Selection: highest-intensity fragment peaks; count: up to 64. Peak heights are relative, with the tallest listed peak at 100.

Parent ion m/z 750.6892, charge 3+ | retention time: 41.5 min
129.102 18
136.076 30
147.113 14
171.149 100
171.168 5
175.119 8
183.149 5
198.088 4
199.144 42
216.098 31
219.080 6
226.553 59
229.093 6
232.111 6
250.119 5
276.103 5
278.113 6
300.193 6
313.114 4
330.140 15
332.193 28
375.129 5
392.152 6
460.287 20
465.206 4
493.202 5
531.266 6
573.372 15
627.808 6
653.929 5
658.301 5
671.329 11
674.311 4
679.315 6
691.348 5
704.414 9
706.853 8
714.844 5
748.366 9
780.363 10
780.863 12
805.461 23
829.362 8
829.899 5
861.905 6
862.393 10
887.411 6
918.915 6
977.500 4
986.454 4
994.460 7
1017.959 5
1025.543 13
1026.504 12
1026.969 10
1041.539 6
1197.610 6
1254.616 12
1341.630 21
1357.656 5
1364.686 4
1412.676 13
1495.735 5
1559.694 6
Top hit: VVTNNYM[Oxidation]ASGGDGYTMLKGQK (prob. 99%)
PTMs: oxidation on M7; Formula: C95H152N26O33S2; Monoisotopic mass: 2249.0457 Da; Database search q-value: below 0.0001; From protein: 5'-nucleotidase/2',3'-cyclic phosphodiesterase-like hydrolase (Ferpe_0915, H9UBY3); Precursor neutral mass: 2249.046 Da; Order not fixed by the main ion series: G11-D12, G13-Y14, G19-Q20
Peak identities: y1 = 147.113, y3 = 332.193, y4 = 460.287, y5 = 573.372, y6 = 704.414, y7 = 805.461, y9 = 1025.543, y11 = 1197.610, y12 = 1254.616, y12²⁺ = 627.808, y13 = 1341.630, y13²⁺ = 671.329, y14 = 1412.676, y14²⁺ = 706.853, y15 = 1559.694, y15²⁺ = 780.363, y16²⁺ = 861.905, y17²⁺ = 918.915, b2 = 199.144, b3 = 300.193, b6 = 691.348, y1-H2O = 129.102, y15-CH4SO²⁺ = 748.366, y16-CH4SO²⁺ = 829.899, y19-NH3²⁺ = 1017.959, b6-NH3 = 674.311, a2 = 171.149, int. TN-H2O = 198.088, int. TN = 216.098, int. M[Oxidation]A = 219.080, int. NN = 229.093, int. NY-CO = 250.119, int. NY = 278.113, int. TNN = 330.140, int. TNNY = 493.202, immonium Y = 136.076, y15²⁺ 13C = 780.863

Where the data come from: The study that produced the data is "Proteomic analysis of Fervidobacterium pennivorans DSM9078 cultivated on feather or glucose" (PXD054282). The sample was obtained from Fervidobacterium pennivorans DSM 9078. Digestion: trypsin. Instrument | Orbitrap Exploris 480.